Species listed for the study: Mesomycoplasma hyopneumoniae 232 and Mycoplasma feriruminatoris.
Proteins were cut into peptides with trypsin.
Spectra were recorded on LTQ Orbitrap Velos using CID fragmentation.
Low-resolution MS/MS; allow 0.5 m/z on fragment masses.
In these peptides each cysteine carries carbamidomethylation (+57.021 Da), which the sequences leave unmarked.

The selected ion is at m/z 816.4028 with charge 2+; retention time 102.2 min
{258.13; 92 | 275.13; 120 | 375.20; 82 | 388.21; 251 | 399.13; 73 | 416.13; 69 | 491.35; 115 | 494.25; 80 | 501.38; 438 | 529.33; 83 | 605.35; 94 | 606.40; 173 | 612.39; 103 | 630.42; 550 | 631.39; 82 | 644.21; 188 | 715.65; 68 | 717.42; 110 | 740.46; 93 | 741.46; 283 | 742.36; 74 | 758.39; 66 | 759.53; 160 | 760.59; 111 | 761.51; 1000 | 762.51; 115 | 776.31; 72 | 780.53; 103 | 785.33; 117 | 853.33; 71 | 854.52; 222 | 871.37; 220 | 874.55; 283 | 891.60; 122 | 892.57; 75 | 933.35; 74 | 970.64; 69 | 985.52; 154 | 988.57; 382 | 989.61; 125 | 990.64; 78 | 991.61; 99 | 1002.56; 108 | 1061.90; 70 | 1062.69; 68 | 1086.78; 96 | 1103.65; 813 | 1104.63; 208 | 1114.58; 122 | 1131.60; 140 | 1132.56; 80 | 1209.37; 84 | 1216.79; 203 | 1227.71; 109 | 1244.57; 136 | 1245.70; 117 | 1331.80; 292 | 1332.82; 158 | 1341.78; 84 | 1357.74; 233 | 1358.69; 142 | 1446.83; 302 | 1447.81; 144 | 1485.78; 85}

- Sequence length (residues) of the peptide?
  The peptide is 14 residues long.

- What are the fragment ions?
  275.13	y2
501.38	y4
630.42	y5
761.51	y6
874.55	y7
988.57	y8
1103.65	y9
1216.79	y10
1331.80	y11
1446.83	y12
759.53	y13^2
416.13	b4
529.33	b5
644.21	b6
758.39	b7
871.37	b8
1002.56	b9
1131.60	b10
1244.57	b11
1357.74	b12
1485.78	b13
258.13	y2-17
612.39	y5-18
970.64	y8-18
399.13	b4-17
740.46	b7-18
853.33	b8-18
854.52	b8-17
985.52	b9-17
1114.58	b10-17
1227.71	b11-17
388.21	y3 or a4
631.39	y5 M+1
762.51	y6 M+1
989.61	y8 M+1
1104.63	y9 M+1
1132.56	b10 M+1
1245.70	b11 M+1
1332.82	y11 M+1
1358.69	b12 M+1
1447.81	y12 M+1

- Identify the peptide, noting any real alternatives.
  - NADDLDNLMELIQK	confident, 99%

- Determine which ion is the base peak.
  The identity of the m/z 761.51 peak is y6: the last 6 residues (MELIQK), charge 1+.

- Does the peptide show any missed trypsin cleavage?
  Count: 0.